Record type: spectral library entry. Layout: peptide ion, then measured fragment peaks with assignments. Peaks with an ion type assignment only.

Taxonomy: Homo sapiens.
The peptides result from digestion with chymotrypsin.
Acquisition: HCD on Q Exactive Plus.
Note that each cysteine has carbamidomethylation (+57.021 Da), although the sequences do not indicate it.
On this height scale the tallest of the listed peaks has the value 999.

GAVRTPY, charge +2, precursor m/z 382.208
635.351 <999>(y5)  101.071 <630>(a2)  536.282 <518>(y4)  129.066 <333>(b2)  485.283 <306>(b5)
279.134 <300>(y2)  457.288 <183>(a5)  384.235 <140>(b4)  357.224 <110>(int VRT)  136.076 <107>(imm(Y))
143.118 <92>(int AV-CO)  256.176 <84>(int VR)  291.672 <76>(b6^2)  380.181 <69>(y3)  617.341 <57>(y5-H2O)
467.270 <50>(b5-H2O)  282.665 <48>(b6-H2O^2)  428.262 <38>(int AVRT)  182.081 <38>(y1)  171.113 <35>(int AV)
243.145 <31>(b5^2)  199.107 <31>(int TP)  518.272 <31>(y4-H2O)  327.214 <27>(int AVR)  228.134 <26>(b3)
112.087 <25>(imm(R-NH3))  356.240 <23>(a4)
Probability: 99%

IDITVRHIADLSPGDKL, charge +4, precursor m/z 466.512
567.816 <999>(b10^2)  529.297 <647>(y5)  265.152 <579>(y5^2)  201.123 <209>(a2)  398.202 <209>(int PGDK)
270.108 <208>(int PGD)  835.478 <189>(b7)  187.143 <182>(int IT-CO)  432.244 <179>(y4)  132.102 <171>(y1)
229.118 <164>(b2)  260.197 <142>(y2)  244.128 <127>(int DK)  418.240 <126>(b7^2)  474.785 <121>(b8^2)
510.302 <100>(b9^2)  624.357 <99>(b11^2)  1134.614 <75>(b10)  110.071 <70>(imm(H))  658.866 <59>(b12-H2O^2)
698.415 <55>(b6)  215.139 <52>(int IT)  414.235 <49>(y4-H2O)  308.667 <41>(y6^2)  155.081 <39>(int PG)
301.150 <39>(int GDK)  558.808 <38>(b10-H2O^2)  300.155 <37>(y6-NH3^2)  375.220 <37>(y3)
Probability: 99%

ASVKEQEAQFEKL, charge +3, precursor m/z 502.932
240.134 <999>(b3-H2O)  120.081 <819>(imm(F))  260.197 <636>(y2)  101.071 <635>(imm(Q))  102.055 <577>(imm(E))
131.081 <547>(a2)  159.076 <440>(b2)  536.308 <437>(y4)  772.383 <330>(b7)  647.338 <285>(y5-NH3)
132.102 <260>(y1)  643.341 <254>(b6)  664.371 <224>(y5)  646.352 <201>(y5-H2O)  735.396 <176>(y6)
389.240 <169>(y3)  625.318 <159>(y10^2)
Probability: 99%